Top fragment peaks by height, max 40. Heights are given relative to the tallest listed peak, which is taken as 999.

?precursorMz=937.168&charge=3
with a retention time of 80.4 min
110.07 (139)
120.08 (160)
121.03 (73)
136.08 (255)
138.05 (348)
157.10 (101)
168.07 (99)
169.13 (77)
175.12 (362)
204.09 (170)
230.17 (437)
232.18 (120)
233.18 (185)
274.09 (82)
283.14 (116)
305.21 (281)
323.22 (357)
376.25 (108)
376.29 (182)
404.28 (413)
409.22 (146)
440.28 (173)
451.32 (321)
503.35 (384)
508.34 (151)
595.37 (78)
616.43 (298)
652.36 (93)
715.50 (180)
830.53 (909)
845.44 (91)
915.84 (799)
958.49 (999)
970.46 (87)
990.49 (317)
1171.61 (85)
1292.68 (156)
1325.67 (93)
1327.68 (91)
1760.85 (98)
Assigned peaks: {"175.12": "y1 +R", "409.22": "y3 +AY", "990.49": "y14++", "404.28": "b1 +(+304.21)-V", "503.35": "b2 +V", "616.43": "b3 +I", "715.50": "b4 +V", "830.53": "b5 +D", "970.46": "y8-CH4SO", "958.49": "y14-CH4SO++", "376.29": "a1", "915.84": "parent-CH4SO+++", "136.08": "imm(Y)", "305.21": "intact tag"}
Possible identities:
#1 (+304.21)-VVIVDPETGK(+304.21)EM(+15.99)SVYEAYR - 0.90
Modifications: a TMTpro tag on the N-terminus, a TMTpro tag on K10 and oxidation on M12; Theoretical neutral mass: 2808.4865 Da; Explained intensity: 58%; Protein: Plectin (PLEC, Q15149); Residues whose order the peaks leave open: P6-E16, A17-Y18

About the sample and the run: Source species: Homo sapiens. Proteins were digested with trypsin. The instrument in this experiment was Orbitrap Exploris 480; ions were fragmented by HCD.